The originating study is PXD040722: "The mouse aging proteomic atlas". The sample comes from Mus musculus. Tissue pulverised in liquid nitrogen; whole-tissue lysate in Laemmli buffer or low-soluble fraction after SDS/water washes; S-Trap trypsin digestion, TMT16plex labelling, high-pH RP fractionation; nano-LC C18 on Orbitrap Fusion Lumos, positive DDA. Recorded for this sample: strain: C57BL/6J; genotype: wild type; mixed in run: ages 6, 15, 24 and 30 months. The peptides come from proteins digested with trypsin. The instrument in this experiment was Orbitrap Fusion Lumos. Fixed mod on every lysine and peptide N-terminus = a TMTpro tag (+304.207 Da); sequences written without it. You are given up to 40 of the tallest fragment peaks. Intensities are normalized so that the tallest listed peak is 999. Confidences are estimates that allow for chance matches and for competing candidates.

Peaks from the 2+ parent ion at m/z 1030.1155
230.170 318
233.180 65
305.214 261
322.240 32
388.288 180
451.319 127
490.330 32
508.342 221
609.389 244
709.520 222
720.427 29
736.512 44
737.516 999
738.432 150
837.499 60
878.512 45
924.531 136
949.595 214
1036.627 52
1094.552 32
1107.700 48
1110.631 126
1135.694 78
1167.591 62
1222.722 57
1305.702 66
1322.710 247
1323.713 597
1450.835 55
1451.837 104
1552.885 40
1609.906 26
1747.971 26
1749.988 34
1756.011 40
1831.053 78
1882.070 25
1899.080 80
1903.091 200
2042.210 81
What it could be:
#1 KPDSVSVETGK	almost certain
Modified residues: only the fixed ones
Formula: C72[13C]21H158N16[15N]6O28
Error: +1.1 ppm
Species: Mus musculus
Residues the ladder does not order: P2-D3
Assignments: cleaved tag = 305.214, y1 = 451.319, y2-H2O = 490.330, y2 = 508.342, y3 = 609.389, a1 = 709.520, y4-H2O = 720.427, b1 = 737.516, y4 = 738.432, y5 = 837.499, y6 = 924.531, b3 = 949.595, b4 = 1036.627, a5 = 1107.700, y8 = 1110.631, b5 = 1135.694, b6 = 1222.722, y10 = 1322.710, b8 = 1450.835